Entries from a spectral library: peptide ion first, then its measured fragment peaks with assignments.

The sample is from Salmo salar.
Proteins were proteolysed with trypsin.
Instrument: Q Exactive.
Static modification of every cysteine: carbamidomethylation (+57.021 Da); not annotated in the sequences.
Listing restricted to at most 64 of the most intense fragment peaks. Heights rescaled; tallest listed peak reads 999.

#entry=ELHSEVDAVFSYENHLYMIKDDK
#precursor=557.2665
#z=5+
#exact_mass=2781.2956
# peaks
159.08;147 "int. DA-CO"
162.09;233
175.12;166
187.07;233 "int. DA"
207.11;665 "int. FS-CO"
210.03;315
219.15;318
223.11;687
226.12;135
235.11;252 "int. FS"
251.15;217 "int. LH"
262.14;837 "y2"
316.16;202
325.17;258
329.00;142
359.15;173 "y3-H2O"
362.18;410 "b3-H2O"
377.17;559 "y3"
380.19;345 "b3"
431.20;147
449.21;251 "b4-H2O"
467.22;187 "b4"
487.31;173
505.26;453 "y4"
549.32;313
552.93;142
560.25;307
568.23;156
578.26;782 "b5-H2O"
596.27;468 "b5"
603.26;128
613.44;154
615.36;374
618.34;286 "y5"
631.24;145
638.82;288 "y10 2+"
657.30;204
677.32;333 "b6-H2O"
680.35;278
694.34;267 "y11-H2O 2+"
695.34;331 "b6"
703.34;252 "y11 2+"
703.84;331 "y11 2+ M+1"
728.45;140
744.33;191
749.39;362 "y6"
776.36;173 "y12-NH3 2+"
784.87;549 "y12 2+"
792.35;563 "b7-H2O"
810.36;654 "b7"
819.88;196 "y13-NH3 2+"
828.39;999 "y13 2+"
842.48;128
863.39;424 "b8-H2O"
881.40;768 "b8"
884.46;120
902.42;354
907.40;123
912.45;629 "y7"
941.46;159
1025.54;323 "y8"
1038.44;170
1151.52;124
1162.59;121 "y9"
Chance of being right: 99%

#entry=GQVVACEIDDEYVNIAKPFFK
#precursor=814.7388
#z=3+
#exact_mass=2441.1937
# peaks
152.03;67
169.06;271 "b2-NH3"
186.09;999 "b2"
217.14;134
226.12;92
232.07;119 "int. AC"
240.13;97
245.13;103 "int. PF"
270.11;82
285.16;417 "b3"
290.08;193 "int. CE"
294.18;146 "y2"
331.14;49 "int. VAC"
339.20;42
356.19;58
360.10;64 "int. DDE"
361.12;180 "int. ACE"
384.23;37 "b4"
392.20;67 "int. PFF"
398.24;29 "int. QVVA"
403.16;59 "int. CEI"
441.25;51 "y3"
458.17;36
460.18;64 "int. VACE"
474.20;47 "int. ACEI"
512.75;30
518.19;38 "int. CEID"
520.29;67 "y4-H2O"
523.16;39 "int. DDEY"
538.30;565 "y4"
548.28;20
584.22;25
587.21;32
591.32;21
622.23;33
633.22;31
636.27;32
648.38;32
666.40;136 "y5"
692.84;19
715.31;24
733.32;167
737.44;158 "y6"
768.35;20
777.36;27
793.39;29 "y13 2+"
799.37;12
846.40;62
849.36;42
850.52;63 "y7"
945.48;48
964.56;173 "y8"
994.97;41
1030.49;47
1063.64;114 "y9"
1092.53;43
1095.44;18
1226.70;86 "y10"
1355.75;48 "y11"
1470.75;44 "y12"
1568.80;21
1585.79;106 "y13"
1698.87;30 "y14"
1828.91;19
Chance of being right: 99%